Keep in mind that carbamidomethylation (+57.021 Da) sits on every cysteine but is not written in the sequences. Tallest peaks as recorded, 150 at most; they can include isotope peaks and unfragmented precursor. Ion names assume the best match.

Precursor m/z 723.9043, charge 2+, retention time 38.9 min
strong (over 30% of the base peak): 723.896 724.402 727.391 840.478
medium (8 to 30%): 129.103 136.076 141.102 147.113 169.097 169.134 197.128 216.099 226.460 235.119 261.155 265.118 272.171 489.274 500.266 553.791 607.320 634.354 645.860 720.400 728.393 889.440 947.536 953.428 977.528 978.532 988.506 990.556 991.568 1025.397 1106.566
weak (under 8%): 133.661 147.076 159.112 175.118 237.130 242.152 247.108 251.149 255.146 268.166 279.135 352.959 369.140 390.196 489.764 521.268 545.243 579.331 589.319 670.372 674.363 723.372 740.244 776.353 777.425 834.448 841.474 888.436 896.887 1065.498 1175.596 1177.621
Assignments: y1 +R = 175.118, y2 +P = 272.171, y4 +PM = 500.266, y6 +GI = 670.372, y7 +G = 727.391, y8 +L = 840.478, y9 +H = 977.528, y9 2+ = 489.274, y10 +E = 1106.566, y10 2+ = 553.791, y11 +A = 1177.621, y11 2+ = 589.319, y12 2+ +L = 645.860, y13 2+ +G = 674.363, b6 = 607.320, b7 +L = 720.400, b8 +G = 777.425, b9 +G = 834.448, b10 +I = 947.536, y2-NH3 = 255.146, a2 = 129.103, precursor 2+ = 723.896, int(GLA) = 242.152, int(HL) = 251.149, int(GIP) = 268.166, precursor 2+ isotope = 724.402, y7 isotope = 728.393, y8 isotope = 841.474, y9 isotope = 978.532
Top candidate: VGLAEHLGGIPMPR (probable, 90%)
Modifications: none
Matched intensity: 62%
Bond coverage: 12 of 13
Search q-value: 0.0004
Order taken from the database: P11-M12

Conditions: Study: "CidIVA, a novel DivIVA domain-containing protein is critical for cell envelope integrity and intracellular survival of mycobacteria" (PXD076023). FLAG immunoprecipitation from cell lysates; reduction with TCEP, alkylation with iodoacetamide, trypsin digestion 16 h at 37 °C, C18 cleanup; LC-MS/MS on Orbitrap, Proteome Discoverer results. Sample conditions: organism: Mycobacterium smegmatis; material: cell lysate immunoprecipitate; treatment: anti-FLAG pull-down; time: 12 h growth. Digestion was done with trypsin. The peptide ions were fragmented by HCD; the mass spectrometer was orbitrap.